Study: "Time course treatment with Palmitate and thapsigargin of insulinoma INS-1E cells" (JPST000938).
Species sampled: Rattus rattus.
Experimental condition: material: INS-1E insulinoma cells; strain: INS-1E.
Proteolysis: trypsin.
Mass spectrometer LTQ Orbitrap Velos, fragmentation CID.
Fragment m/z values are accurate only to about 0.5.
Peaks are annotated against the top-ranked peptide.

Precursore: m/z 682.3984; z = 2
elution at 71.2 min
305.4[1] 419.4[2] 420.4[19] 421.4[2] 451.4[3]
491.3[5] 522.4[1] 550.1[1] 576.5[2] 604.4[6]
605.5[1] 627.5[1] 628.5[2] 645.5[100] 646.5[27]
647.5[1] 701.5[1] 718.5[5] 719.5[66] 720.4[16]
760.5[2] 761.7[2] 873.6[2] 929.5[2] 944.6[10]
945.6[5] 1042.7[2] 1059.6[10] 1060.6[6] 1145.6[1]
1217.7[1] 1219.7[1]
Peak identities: 645.5 is y5, 760.5 is y6 +D, 944.6 is y8 +AI, 420.4 is b1 +[iTRAQ8plex]-D, 491.3 is b2 +A, 604.4 is b3 +I, 719.5 is b4 +D, 1042.7 is b7 +PLL, 628.5 is y5-NH3, 701.5 is b4-H2O, 576.5 is a3, 421.4 is b1 isotope, 605.5 is b3 isotope, 646.5 is y5 isotope, 720.4 is b4 isotope, 945.6 is y8 isotope
Top hit: [iTRAQ8plex]-DAIDPLLFR (prob. 99%)
Modified residues: an iTRAQ 8-plex tag on the N-terminus
Molecular formula: C56[13C]7H102N15[15N]O17
Monoisotopic mass: 1362.7814 Da
Error: +0.6 ppm
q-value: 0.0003
Protein: Bromodomain adjacent to zinc finger domain protein 1A (Baz1a, F1M4U9)
Precursor neutral mass: 1362.782 Da